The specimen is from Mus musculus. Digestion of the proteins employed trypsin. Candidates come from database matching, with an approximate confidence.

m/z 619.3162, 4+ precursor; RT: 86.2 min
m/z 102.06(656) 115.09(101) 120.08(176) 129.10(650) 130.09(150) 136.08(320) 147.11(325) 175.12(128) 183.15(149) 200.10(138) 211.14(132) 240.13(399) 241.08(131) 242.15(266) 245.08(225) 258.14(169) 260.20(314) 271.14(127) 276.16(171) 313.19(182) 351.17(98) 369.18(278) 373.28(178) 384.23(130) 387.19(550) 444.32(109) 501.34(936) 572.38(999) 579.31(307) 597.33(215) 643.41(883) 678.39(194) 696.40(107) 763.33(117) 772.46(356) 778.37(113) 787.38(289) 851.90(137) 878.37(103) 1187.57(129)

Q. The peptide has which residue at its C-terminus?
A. It is lysine (K).

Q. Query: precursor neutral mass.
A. 2473.236 Da = 4 × (m/z − 1.00728).

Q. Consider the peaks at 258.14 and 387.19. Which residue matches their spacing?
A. The gap equals 129.05 and corresponds to glutamate (E), which has a residue mass of 129.04.

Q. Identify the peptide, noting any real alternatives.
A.
- EKEPIVDNKNYGADEEAAGALLK (prob. 0.99)

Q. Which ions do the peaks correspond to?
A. 147.11 = y1 +K | 260.20 = y2 +L | 373.28 = y3 +L | 444.32 = y4 +A | 501.34 = y5 +G | 572.38 = y6 +A | 643.41 = y7 +A | 772.46 = y8 +E | 258.14 = b2 +EK | 387.19 = b3 +E | 597.33 = b5 +PI | 696.40 = b6 +V | 787.38 = b14^2 | 851.90 = b15^2 +E | 129.10 = y1-H2O | 130.09 = y1-NH3 | 240.13 = b2-H2O | 369.18 = b3-H2O | 579.31 = b5-H2O | 678.39 = b6-H2O | 778.37 = b14-H2O^2 | 102.06 = a1 | 183.15 = int PI-CO | 200.10 = int AAG | 211.14 = int PI | 242.15 = int GAL | 245.08 = int DE | 271.14 = int AAGA | 313.19 = int AGAL | 136.08 = imm(Y)

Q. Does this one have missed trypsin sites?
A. Yes: after K2 and K9 (2 in all).

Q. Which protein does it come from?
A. Spectrin alpha chain, erythrocytic 1 (Spta1, P08032), residues 915 to 937.

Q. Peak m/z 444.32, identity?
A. At m/z 444.32 the ion is y4, which denotes the last 4 residues (ALLK), charge 1+.